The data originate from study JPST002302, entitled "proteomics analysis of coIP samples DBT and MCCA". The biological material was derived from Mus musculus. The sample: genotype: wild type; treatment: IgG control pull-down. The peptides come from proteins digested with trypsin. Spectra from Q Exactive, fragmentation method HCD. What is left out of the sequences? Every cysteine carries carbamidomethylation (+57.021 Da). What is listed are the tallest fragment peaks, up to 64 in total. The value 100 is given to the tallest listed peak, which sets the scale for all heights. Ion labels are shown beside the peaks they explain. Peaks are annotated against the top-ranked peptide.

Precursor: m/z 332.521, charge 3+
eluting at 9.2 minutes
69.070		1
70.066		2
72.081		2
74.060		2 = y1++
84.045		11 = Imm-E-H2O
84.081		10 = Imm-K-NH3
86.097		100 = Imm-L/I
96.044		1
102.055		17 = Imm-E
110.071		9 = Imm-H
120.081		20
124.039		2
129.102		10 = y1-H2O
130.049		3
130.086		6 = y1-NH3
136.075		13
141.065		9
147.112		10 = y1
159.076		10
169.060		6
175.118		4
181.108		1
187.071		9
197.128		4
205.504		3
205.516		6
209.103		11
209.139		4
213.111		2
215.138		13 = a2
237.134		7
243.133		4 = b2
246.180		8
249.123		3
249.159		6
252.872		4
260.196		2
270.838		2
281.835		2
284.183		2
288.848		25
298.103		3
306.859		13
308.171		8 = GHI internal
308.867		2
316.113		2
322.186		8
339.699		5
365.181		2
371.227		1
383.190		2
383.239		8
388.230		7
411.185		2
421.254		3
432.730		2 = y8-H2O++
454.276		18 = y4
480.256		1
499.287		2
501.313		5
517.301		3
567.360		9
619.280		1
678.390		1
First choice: LELEGHIGK - less likely
Neutral mass: 994.541 Da